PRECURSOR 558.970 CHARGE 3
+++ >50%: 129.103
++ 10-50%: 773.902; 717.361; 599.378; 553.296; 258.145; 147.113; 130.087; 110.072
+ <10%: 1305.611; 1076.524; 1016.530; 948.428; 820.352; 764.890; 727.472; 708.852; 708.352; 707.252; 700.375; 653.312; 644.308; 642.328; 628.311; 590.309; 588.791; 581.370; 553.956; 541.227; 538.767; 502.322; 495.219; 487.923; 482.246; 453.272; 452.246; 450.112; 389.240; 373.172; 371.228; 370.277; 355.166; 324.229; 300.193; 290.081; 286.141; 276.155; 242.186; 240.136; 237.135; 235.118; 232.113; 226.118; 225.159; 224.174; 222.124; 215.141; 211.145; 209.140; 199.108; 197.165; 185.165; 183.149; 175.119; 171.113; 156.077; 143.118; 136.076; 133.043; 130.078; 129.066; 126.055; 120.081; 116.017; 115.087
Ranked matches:
#1 KLKEC(cam)C(cam)EKPLLEK	confident, 99%
Mods: carbamidomethylation on C5 and carbamidomethylation on C6 | Elemental formula: C72H127N19O22S2 | Calculated mass: 1673.8844 Da | Share of listed intensity explained: 77% | From protein: Albumin (ALB, P02768) | Taxon: Homo sapiens | Neutral mass: 1673.888 Da
Fragment ions: y1 147.113, y2 276.155, y3 389.240, y4 502.322, y5 599.378, y5++ 300.193, y6 727.472, y9++ 588.791, y10 1305.611, y10++ 653.312, y11++ 717.361, y12++ 773.902, b2 242.186, b3 370.277, b7 948.428, b8 1076.524, b8++ 538.767, b11++ 700.375, b12++ 764.890, y1-H2O 129.103, y1-NH3 130.087, y2-H2O 258.145, y3-H2O 371.228, y5-H2O 581.370, y10-H2O++ 644.308, y11-H2O++ 708.352, y11-NH3++ 708.852, b2-H2O 224.174, b2-NH3 225.159, b5-NH3 642.328, precursor-NH3+++ 553.296, PL-CO internal 183.149, PL internal 211.145, EC(cam) internal 290.081, PLL internal 324.229, EC(cam)C(cam) internal 450.112, PLLE internal 453.272, immonium C(cam) 133.043

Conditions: Sample species: Homo sapiens. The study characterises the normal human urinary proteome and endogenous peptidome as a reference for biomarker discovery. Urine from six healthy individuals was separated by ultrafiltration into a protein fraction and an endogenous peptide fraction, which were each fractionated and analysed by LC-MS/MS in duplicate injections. Sample conditions: material: urine; clinical group: healthy; extract: protein fraction (ultrafiltration retentate, digested); fraction: fraction 7-9; method: LC-MS/MS, Q Exactive. Method used for fragmentation: HCD.